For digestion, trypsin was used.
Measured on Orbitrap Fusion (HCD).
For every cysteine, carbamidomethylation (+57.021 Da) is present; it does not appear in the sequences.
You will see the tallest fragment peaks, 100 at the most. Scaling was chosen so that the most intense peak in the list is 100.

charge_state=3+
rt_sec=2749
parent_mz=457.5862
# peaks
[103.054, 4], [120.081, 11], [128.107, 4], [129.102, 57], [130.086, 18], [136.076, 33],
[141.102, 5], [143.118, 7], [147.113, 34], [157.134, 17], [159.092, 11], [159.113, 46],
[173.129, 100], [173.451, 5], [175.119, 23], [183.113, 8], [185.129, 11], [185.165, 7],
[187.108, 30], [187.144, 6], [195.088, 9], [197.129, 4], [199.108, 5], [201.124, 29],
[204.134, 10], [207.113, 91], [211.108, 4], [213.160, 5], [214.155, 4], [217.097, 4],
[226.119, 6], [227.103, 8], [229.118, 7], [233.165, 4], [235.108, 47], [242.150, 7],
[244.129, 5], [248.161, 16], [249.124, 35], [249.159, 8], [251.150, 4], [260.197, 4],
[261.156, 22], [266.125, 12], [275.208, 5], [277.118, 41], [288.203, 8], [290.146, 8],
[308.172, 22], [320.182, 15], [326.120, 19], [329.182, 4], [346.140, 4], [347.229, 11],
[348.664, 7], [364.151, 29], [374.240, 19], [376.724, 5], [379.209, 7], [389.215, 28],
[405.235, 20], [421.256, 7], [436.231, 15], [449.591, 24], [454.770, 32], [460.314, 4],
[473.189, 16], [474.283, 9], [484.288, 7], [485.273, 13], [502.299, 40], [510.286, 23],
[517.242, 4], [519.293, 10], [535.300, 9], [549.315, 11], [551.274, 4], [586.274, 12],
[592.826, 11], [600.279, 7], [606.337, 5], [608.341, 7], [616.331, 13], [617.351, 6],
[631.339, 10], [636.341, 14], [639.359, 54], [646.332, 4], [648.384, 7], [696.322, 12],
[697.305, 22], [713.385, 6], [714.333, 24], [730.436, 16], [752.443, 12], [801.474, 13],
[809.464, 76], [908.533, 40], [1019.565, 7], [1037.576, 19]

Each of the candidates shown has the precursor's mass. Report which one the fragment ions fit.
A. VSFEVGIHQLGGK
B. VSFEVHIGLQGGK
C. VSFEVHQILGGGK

A, i.e. VSFEVGIHQLGGK. Matched ions (b and y): 18 for A, 14 for B and 12 for C.

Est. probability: 0.99
Fragment assignments: 147.113 = y1 +K, 204.134 = y2 +G, 261.156 = y3 +G, 374.240 = y4 +L, 502.299 = y5 +Q, 639.359 = y6 +H, 320.182 = y6^2+, 752.443 = y7 +I, 376.724 = y7^2+, 809.464 = y8 +G, 405.235 = y8^2+, 908.533 = y9 +V, 454.770 = y9^2+, 1037.576 = y10 +E, 519.293 = y10^2+, 592.826 = y11^2+ +F, 636.341 = y12^2+ +S, 187.108 = b2 +VS, 129.102 = y1-18, 130.086 = y1-17, 244.129 = y3-17, 485.273 = y5-17, 1019.565 = y10-18, 510.286 = y10-18^2+, 159.113 = a2, 308.172 = internal-GIH, 346.140 = internal-SFE-18, 364.151 = internal-SFE, 379.209 = internal-IHQ, 436.231 = internal-GIHQ, 120.081 = imm(F)